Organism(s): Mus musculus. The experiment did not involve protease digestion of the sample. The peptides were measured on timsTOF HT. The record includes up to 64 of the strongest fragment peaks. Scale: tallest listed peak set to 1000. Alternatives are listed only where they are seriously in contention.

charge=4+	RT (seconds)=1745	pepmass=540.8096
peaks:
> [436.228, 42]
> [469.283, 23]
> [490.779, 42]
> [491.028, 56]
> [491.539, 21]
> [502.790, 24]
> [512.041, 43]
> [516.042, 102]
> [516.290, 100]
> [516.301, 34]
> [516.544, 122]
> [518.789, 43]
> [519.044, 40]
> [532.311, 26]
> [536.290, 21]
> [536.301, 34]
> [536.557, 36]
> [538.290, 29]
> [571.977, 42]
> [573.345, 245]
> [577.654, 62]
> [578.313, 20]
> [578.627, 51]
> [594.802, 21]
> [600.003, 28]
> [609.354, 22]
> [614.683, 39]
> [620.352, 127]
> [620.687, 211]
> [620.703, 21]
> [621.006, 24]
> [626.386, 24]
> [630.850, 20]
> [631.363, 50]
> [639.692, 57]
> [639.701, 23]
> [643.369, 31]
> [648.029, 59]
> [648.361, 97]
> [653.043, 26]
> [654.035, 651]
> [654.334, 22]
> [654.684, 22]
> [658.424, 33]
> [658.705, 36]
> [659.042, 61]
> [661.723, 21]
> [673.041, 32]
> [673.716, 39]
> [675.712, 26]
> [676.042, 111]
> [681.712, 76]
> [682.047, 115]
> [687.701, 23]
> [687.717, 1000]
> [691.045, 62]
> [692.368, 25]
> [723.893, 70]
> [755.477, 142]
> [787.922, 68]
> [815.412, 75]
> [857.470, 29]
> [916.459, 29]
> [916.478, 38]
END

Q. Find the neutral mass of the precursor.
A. In daltons, 2159.209, from (m/z − 1.00728) × 4.

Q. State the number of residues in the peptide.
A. Number of residues: 18.

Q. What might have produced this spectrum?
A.
* VTTKRQWDFSRPGIRLLS - very high, 99%

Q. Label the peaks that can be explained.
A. 658.424 [y6] | 755.477 [y7] | 573.345 [y10++] | 630.850 [y11++] | 723.893 [y12++] | 787.922 [y13++] | 577.654 [y14+++] | 620.352 [y15+++] | 654.035 [y16+++] | 490.779 [y16++++] | 687.717 [y17+++] | 516.042 [y17++++] | 648.029 [b16+++] | 857.470 [y14-NH3++] | 536.301 [prec-H2O++++] | 536.557 [prec-NH3++++] | 491.028 [y16++++ iso1] | 516.290 [y17++++ iso1] | 516.544 [y17++++ iso2] | 620.687 [y15+++ iso1] | 648.361 [b16+++ iso1]